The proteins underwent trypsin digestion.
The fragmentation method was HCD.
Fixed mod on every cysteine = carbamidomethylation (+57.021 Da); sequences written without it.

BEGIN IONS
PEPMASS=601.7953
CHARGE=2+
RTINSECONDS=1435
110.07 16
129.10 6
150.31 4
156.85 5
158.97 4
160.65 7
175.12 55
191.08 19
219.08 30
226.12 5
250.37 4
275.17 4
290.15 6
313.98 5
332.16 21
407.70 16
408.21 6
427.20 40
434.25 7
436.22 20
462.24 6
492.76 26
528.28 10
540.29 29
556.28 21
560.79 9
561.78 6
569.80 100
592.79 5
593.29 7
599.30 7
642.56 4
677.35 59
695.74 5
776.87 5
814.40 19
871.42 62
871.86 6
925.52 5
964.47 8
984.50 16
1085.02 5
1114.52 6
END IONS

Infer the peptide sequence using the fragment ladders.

Taking the precursor at m/z 601.7953 with its charge of 2+, we get a neutral mass of 1201.576 Da.

y ladder as read from the C-terminus, with water plus a proton (19.018) as the base:
y1 175.12: +156.10 = R
y2 290.15: +115.03 = D
y3 427.20: +137.05 = H
y4 540.29: +113.09 = L/I
y5 677.35: +137.06 = H
y6 814.40: +137.05 = H
y7 871.42: +57.02 = G
y8 984.50: +113.08 = L/I
Between the last y ion and the whole peptide (MH+): 218.08 = a gap that fits A + M(+15.99), or M + S (order open)

In the b series, reading runs from the N-terminus and begins at a proton (1.007):
b2 219.08: +218.07 = a gap that fits A + M(+15.99), or M + S (order open)
b3 332.16: +113.08 = L/I

Result: [gap 218.07]LGHHLHDR, incomplete where a mass is shown. Leu and Ile weigh the same, so both are written L.

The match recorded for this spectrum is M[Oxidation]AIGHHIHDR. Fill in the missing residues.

- M[Oxidation]A: calculated 218.073, observed 218.07
Whole peptide: calculated 1201.577 Da, measured 1201.576.

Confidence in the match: 99%
Assignments:
immonium H	110.07
y1	175.12
a2	191.08
b2	219.08
y2	290.15
b3	332.16
y6^2+	407.70
y3	427.20
y7^2+	436.22
b5-CH4SO	462.24
y8^2+	492.76
y9^2+	528.28
y4	540.29
prec-CH4SO^2+	569.80
prec-H2O^2+	592.79
prec-NH3^2+	593.29
b6-CH4SO	599.30
y5	677.35
y6	814.40
y7	871.42
b9-CH4SO	964.47
y8	984.50